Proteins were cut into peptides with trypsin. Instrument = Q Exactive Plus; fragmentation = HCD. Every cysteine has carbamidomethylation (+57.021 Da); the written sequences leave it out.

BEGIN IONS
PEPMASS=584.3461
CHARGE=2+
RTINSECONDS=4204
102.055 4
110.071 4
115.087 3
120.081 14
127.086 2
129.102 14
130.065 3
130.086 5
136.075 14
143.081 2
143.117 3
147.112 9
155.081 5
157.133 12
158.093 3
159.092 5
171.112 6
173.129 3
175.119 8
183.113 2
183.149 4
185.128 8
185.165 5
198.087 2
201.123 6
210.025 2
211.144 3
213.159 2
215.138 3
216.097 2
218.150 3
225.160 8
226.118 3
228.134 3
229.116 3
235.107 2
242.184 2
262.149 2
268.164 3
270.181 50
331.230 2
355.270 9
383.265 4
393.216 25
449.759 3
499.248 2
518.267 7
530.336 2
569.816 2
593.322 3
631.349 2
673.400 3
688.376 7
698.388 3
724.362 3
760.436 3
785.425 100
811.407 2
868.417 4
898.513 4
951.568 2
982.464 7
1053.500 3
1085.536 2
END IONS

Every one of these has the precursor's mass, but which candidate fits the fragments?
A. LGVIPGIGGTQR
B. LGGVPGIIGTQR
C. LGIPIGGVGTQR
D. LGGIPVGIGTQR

Option A. Matched b and y ions stand at 11 for A, 3 for B, 2 for C and 4 for D.

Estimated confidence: 99%
Annotated peaks:
- y1 +R, 175.119
- y5, 518.267
- y6 +I, 631.349
- y7 +G, 688.376
- y8 +P, 785.425
- y8²⁺, 393.216
- y9 +I, 898.513
- y9²⁺, 449.759
- b2 +LG, 171.112
- b3 +V, 270.181
- b4 +I, 383.265
- y1-NH3, 158.093
- a2, 143.117
- a3, 242.184
- a4, 355.270
- int(PG-CO), 127.086
- int(PG), 155.081
- int(IP-CO), 183.149
- int(VI-CO), 185.165
- int(GGT-H2O), 198.087
- int(IP), 211.144
- int(VI), 213.159
- int(GGT), 216.097
- int(GIG), 228.134
- int(IPG), 268.164